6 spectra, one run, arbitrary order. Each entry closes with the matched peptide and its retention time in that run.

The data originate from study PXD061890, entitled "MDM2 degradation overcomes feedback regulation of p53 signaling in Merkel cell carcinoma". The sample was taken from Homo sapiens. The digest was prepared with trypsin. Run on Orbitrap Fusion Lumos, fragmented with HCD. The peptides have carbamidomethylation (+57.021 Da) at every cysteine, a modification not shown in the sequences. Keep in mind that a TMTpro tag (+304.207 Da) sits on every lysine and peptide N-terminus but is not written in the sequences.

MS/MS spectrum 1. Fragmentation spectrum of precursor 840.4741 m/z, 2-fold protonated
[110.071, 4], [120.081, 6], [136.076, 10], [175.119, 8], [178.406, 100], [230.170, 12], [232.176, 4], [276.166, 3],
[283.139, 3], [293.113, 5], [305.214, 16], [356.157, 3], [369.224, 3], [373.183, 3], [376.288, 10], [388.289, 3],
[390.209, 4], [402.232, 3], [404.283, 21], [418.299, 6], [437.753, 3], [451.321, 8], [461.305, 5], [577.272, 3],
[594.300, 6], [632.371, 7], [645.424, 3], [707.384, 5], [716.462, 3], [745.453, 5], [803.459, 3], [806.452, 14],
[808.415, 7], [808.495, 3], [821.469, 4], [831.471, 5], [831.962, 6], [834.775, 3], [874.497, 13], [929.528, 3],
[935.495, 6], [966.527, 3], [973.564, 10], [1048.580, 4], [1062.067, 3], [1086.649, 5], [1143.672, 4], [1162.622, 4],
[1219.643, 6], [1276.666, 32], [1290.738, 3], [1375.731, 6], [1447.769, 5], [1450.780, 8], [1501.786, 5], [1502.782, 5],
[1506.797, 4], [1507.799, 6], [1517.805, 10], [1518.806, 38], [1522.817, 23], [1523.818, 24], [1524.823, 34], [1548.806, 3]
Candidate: VGGNIEVLGFNTR
Confidence: 0.99
What each peak is: 175.119: y1; 276.166: y2; 390.209: y3; 594.300: y5; 707.384: y6; 806.452: y7; 935.495: y8; 1048.580: y9; 1162.622: y10; 1219.643: y11; 1276.666: y12; 404.283: b1; 461.305: b2; 632.371: b4; 745.453: b5; 874.497: b6; 973.564: b7; 1086.649: b8; 1143.672: b9; 1290.738: b10; 373.183: y3-NH3; 577.272: y5-NH3; 376.288: a1; 831.471: prec-H2O^2; 831.962: prec-NH3^2; 120.081: Imm-F; 305.214: whole tag
RT (min): 50.0

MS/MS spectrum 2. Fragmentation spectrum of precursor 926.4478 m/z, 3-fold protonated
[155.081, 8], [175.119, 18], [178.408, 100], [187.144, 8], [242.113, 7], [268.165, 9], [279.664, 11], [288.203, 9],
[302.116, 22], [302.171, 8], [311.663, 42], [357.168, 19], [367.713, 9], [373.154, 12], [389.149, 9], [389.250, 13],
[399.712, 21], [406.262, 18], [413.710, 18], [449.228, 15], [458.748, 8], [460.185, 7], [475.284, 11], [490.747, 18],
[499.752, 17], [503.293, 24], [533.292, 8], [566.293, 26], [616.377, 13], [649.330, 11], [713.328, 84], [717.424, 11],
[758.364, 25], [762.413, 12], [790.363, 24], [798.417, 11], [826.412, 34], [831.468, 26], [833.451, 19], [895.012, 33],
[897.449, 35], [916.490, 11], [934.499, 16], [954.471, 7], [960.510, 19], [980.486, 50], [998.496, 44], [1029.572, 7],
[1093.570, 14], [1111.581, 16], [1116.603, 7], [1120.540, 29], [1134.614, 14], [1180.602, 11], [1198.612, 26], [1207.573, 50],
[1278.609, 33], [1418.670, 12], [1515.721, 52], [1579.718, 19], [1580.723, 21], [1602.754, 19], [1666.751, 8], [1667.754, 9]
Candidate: TCM[Oxidation]IATISPGM[Oxidation]ASCENTLNTLR
Confidence: 0.99
What each peak is: 175.119: y1; 288.203: y2; 389.250: y3; 503.293: y4; 616.377: y5; 717.424: y6; 831.468: y7; 960.510: y8; 1120.540: y9; 1207.573: y10; 1278.609: y11; 1579.718: y14; 790.363: y14^2; 1666.751: y15; 406.262: b1; 566.293: b2; 713.328: b3; 826.412: b4; 897.449: b5; 998.496: b6; 1111.581: b7; 1198.612: b8; 1418.670: y13-CH4SO; 1515.721: y14-CH4SO; 758.364: y14-CH4SO^2; 1602.754: y15-CH4SO; 649.330: b3-CH4SO; 762.413: b4-CH4SO; 833.451: b5-CH4SO; 934.499: b6-CH4SO; 980.486: b6-H2O; 1093.570: b7-H2O; 1134.614: b8-CH4SO; 1180.602: b8-H2O; 798.417: a4; 155.081: internal PG; 242.113: internal SPG; 302.116: internal PGM[Oxidation]; 302.171: internal TIS; 373.154: internal PGM[Oxidation]A; 389.149: internal SPGM[Oxidation]; 460.185: internal PGM[Oxidation]AS; 1580.723: y14 M+1; 1667.754: y15 M+1
RT (min): 36.2

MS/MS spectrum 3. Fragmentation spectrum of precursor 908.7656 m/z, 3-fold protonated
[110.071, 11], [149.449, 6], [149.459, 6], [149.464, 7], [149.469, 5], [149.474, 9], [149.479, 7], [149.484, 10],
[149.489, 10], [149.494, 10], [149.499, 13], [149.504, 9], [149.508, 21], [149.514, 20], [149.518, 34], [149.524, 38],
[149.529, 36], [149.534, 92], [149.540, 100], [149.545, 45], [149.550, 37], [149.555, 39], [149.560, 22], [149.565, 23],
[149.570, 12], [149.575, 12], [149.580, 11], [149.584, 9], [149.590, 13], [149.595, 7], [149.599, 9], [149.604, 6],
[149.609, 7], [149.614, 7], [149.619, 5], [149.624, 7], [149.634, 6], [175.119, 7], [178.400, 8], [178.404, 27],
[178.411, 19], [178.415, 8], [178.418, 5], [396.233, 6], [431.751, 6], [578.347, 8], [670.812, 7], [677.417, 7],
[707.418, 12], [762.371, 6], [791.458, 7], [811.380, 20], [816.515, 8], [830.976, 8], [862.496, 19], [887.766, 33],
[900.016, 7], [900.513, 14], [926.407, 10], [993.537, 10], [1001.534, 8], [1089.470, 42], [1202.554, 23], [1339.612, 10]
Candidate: TATVGGAMM[Oxidation]GSTHIYDMSTVMSR
Confidence: 0.95
What each peak is: 175.119: y1; 811.380: y7; 926.407: y8; 1089.470: y9; 1202.554: y10; 1339.612: y11; 578.347: b3; 677.417: b4; 791.458: b6; 862.496: b7; 993.537: b8; 110.071: Imm-H
RT (min): 39.3

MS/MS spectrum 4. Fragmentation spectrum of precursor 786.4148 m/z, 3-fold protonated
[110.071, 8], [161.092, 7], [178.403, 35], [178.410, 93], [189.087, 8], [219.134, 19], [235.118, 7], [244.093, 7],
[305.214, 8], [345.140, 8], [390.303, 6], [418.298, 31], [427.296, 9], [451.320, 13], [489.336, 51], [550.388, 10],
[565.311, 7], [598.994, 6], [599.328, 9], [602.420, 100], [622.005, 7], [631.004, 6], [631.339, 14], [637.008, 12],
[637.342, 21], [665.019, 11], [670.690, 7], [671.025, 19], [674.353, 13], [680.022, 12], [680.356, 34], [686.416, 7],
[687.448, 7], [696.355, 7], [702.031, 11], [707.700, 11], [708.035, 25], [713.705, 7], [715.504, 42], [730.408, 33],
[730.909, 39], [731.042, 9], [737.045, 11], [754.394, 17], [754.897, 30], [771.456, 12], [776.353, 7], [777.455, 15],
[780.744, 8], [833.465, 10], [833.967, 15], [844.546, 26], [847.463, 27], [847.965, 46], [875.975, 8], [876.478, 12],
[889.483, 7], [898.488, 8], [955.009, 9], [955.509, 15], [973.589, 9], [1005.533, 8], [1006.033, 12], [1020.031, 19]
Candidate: IALLEEENSRPHTNETSL
Confidence: 0.99
What each peak is: 219.134: y2; 418.298: b1; 489.336: b2; 602.420: b3; 715.504: b4; 844.546: b5; 973.589: b6; 730.408: b10^2; 847.463: b12^2; 955.009: b14^2; 390.303: a1; 780.744: prec-NH3^3; 345.140: internal TNE; 110.071: Imm-H; 305.214: whole tag; 730.909: b10^2 M+1; 847.965: b12^2 M+1; 955.509: b14^2 M+1
RT (min): 36.6

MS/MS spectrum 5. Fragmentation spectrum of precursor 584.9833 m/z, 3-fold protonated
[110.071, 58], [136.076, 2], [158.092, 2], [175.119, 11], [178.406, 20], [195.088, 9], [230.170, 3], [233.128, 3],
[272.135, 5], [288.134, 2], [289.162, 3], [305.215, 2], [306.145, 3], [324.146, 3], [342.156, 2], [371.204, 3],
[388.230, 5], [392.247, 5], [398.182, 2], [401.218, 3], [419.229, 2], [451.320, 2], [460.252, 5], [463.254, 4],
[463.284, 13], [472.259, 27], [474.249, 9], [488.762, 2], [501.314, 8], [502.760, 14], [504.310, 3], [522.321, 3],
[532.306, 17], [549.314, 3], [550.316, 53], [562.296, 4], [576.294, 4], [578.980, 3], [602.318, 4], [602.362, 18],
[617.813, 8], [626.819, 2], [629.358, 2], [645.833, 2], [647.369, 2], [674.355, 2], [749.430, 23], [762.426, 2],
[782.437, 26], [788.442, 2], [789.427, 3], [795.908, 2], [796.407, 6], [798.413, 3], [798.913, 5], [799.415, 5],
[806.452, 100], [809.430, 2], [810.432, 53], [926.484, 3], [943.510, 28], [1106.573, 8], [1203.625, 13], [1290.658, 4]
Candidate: SASPYHGFTIVNR
Confidence: 0.99
What each peak is: 175.119: y1; 289.162: y2; 388.230: y3; 501.314: y4; 602.362: y5; 749.430: y6; 806.452: y7; 943.510: y8; 472.259: y8^2; 1106.573: y9; 1203.625: y10; 602.318: y10^2; 1290.658: y11; 645.833: y11^2; 392.247: b1; 463.284: b2; 550.316: b3; 647.369: b4; 810.432: b5; 474.249: b6^2; 502.760: b7^2; 576.294: b8^2; 626.819: b9^2; 158.092: y1-NH3; 272.135: y2-NH3; 371.204: y3-NH3; 788.442: y7-H2O; 789.427: y7-NH3; 926.484: y8-NH3; 463.254: y8-H2O^2; 532.306: b3-H2O; 629.358: b4-H2O; 617.813: b9-H2O^2; 674.355: b10-H2O^2; 522.321: a3; 782.437: a5; 578.980: prec-H2O^3; 195.088: internal HG; 288.134: internal GFT-H2O; 306.145: internal GFT; 342.156: internal HGF; 398.182: internal PYH; 419.229: internal GFTI; 110.071: Imm-H; 136.076: Imm-Y; 305.215: whole tag
RT (min): 18.9

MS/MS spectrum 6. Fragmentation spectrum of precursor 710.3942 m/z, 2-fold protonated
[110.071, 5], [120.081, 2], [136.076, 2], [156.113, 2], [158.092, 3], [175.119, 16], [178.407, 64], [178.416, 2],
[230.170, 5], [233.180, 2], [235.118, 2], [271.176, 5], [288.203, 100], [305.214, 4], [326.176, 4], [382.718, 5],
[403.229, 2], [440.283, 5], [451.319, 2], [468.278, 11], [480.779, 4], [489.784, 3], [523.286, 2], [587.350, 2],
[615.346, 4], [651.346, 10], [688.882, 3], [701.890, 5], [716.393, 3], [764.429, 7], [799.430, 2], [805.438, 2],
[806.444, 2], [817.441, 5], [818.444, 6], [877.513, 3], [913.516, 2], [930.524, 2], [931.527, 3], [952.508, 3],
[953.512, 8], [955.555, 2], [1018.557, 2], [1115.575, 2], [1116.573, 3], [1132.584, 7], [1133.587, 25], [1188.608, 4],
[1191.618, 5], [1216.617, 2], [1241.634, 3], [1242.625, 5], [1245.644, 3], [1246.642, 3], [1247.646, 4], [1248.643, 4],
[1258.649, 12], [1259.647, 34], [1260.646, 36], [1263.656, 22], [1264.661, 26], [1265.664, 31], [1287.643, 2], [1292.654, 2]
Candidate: YFTTLSDLR
Confidence: 0.99
What each peak is: 175.119: y1; 288.203: y2; 403.229: y3; 805.438: y7; 952.508: y8; 468.278: b1; 615.346: b2; 716.393: b3; 817.441: b4; 930.524: b5; 1132.584: b7; 158.092: y1-NH3; 271.176: y2-NH3; 799.430: b4-H2O; 440.283: a1; 587.350: a2; 120.081: Imm-F; 136.076: Imm-Y; 305.214: whole tag
RT (min): 45.5